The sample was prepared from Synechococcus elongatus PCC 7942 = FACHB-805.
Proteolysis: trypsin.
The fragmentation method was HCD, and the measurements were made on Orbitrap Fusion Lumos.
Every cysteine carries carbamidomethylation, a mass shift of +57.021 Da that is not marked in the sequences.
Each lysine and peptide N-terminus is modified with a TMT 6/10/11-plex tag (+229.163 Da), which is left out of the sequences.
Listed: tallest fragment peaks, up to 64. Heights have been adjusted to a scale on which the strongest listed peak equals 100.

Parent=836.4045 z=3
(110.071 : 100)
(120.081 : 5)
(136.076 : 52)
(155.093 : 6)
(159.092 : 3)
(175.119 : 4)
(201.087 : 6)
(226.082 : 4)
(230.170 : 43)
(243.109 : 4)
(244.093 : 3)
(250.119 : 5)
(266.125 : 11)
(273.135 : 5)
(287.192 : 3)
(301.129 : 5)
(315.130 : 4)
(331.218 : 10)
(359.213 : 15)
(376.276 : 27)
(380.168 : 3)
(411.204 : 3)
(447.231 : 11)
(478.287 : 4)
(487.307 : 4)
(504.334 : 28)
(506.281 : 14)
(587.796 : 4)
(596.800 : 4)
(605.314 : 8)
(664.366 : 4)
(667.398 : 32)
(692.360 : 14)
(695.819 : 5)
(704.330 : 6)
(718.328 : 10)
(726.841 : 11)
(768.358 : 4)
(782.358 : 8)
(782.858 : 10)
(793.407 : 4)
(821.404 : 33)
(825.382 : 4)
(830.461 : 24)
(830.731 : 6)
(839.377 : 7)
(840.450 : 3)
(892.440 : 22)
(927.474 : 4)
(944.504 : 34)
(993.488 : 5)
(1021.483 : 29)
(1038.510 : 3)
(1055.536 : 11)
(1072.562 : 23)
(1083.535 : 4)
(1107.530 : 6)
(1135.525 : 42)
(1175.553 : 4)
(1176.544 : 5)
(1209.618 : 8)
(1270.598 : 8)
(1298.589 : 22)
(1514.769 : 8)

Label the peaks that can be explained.
- y1, 376.276
- y2, 504.334
- y3, 667.398
- y4, 830.461
- y5, 944.504
- y6, 1072.562
- y7, 1209.618
- y7(2+), 605.314
- b1, 359.213
- b2, 506.281
- b3, 692.360
- b4, 821.404
- b5, 892.440
- b6, 1021.483
- b7, 1135.525
- b8, 1298.589
- b9(2+), 718.328
- b10(2+), 782.358
- b11(2+), 839.377
- y2-17, 487.307
- y5-17, 927.474
- y6-17, 1055.536
- y7-17(2+), 596.800
- a1, 331.218
- a2, 478.287
- a3, 664.366
- a4, 793.407
- a6, 993.488
- a7, 1107.530
- a8, 1270.598
- prec-17(3+), 830.731
- internal-EA, 201.087
- internal-EN-18, 226.082
- internal-QN, 243.109
- internal-EN, 244.093
- internal-HQ, 266.125
- internal-YH-28, 273.135
- internal-YH, 301.129
- internal-AEN, 315.130
- internal-HQN, 380.168
- imm H, 110.071
- imm F, 120.081
- imm Y, 136.076
- imm W, 159.092
- tag ion, 230.170
- b10(2+) 13C, 782.858

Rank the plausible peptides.
EFWEAENYHQNYYQK (99%)